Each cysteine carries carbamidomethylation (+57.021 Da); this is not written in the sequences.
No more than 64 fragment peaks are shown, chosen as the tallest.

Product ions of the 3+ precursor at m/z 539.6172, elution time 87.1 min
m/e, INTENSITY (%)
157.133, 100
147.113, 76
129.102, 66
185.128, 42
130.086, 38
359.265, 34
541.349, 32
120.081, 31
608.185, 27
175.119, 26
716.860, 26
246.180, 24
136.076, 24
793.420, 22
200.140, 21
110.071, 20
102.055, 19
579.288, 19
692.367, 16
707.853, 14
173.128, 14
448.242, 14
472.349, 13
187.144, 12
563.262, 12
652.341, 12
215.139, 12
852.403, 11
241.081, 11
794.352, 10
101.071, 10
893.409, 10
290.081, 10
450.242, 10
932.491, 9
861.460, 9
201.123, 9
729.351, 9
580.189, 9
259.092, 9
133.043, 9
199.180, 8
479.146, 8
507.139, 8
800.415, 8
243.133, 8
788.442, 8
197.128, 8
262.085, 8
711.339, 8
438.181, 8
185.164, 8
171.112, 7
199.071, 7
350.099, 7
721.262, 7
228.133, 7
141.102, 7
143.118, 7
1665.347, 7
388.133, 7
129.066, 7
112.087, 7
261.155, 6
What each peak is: {"y1 +K": 147.113, "y4 +TAE": 448.242, "y5 +N[+0.9840]": 563.262, "y8 +GLK": 861.460, "y9 +A": 932.491, "y12^2 +EEL": 652.341, "y13^2 +E": 716.860, "b2 +AL": 185.128, "y1-H2O": 129.102, "y1-NH3": 130.086, "y13-H2O^2": 707.853, "a2": 157.133, "int EEE": 388.133, "imm E": 102.055}
What it could be: {"ALEEELAGLKN[+0.9840]TAEK": "99%"}
Monoisotopic mass: 1615.8305 Da
Explained intensity: 41%
Bond coverage: 7 of 14
Protein's organism: Homo sapiens
Observed mass: 1615.830 Da
Order not shown by the fragments: A1-L2, E4-L6, G8-K10, T12-E14

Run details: The sample was sourced from Homo sapiens. The sample: strain: primary erythroid progenitor (CFU-E) cells; material: whole cell lysate; clinical group: healthy donor; treatment: unstimulated, growth factor deprived; method: label-free LC-MS/MS, Q Exactive. The digest was prepared with trypsin. The peptide ions were fragmented by HCD.